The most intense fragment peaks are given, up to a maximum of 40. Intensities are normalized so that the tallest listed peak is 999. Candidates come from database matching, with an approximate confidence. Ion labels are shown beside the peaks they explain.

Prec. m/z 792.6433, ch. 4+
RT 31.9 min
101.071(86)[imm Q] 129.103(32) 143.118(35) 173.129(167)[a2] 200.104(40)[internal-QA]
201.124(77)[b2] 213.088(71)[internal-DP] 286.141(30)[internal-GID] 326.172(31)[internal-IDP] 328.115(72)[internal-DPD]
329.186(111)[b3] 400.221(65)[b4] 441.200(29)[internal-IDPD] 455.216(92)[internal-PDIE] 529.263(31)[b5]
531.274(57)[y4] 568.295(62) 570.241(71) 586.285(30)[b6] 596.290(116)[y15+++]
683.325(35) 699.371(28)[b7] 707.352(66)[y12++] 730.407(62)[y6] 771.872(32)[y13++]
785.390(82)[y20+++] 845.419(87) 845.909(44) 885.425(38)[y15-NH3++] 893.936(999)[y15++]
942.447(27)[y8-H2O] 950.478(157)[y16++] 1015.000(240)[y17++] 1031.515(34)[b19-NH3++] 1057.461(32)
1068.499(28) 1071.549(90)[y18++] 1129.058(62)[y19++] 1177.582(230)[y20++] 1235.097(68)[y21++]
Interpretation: SIQAEGIDPDIEIPFEAPREDDAKPMQR
Confidence: high, 99%
Close rivals: none close
PTMs: none
Calculated monoisotopic mass: 3166.5241 Da
Organism: Nitratidesulfovibrio vulgaris
Measured neutral mass: 3166.544 Da

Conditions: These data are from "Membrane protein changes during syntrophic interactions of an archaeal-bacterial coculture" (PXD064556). Species listed for the study: Nitratidesulfovibrio vulgaris str. Hildenborough and Methanococcus maripaludis S2. Experimental condition: material: whole cells; medium: CCMA medium, anaerobic, 37 °C; time: stationary phase. The proteins underwent trypsin digestion. Setup: Orbitrap Exploris 480, HCD.